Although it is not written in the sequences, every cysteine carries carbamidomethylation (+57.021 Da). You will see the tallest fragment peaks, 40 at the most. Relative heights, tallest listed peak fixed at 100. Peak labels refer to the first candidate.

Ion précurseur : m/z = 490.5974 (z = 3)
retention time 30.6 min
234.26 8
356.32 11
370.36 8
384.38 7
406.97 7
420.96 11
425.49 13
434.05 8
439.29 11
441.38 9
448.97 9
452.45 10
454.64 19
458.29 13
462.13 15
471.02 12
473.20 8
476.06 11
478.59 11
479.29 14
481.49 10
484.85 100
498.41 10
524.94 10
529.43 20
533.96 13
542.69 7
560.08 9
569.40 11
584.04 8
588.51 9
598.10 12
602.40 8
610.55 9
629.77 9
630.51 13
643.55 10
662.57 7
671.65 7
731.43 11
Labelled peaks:
484.85	p-H2O+++
529.43	y5+
630.51	y6+
533.96	y10++
598.10	y11++
731.43	y7+
569.40	b11++
420.96	b8++
370.36	b7++
602.40	b6+
234.26	y2+
662.57	b13++
Best hit: SGMKPTHTTPVVSK
Match probability: 99%
Calculated mass: 1468.7708 Da
Error: -0.3 ppm
Bond coverage: 9 of 13
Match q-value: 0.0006
Source protein: Caldesmon isoform X1 (CALD1, A0A6J0V6C4)
Protein's organism: Pogona vitticeps
Order not fixed by the main ion series: S1-M3, P5-T6, P10-V11

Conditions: Organism(s): Pogona vitticeps. Proteolysis was carried out with trypsin. Recorded on Orbitrap Fusion Lumos. Expect fragment mass errors of up to 0.5 m/z.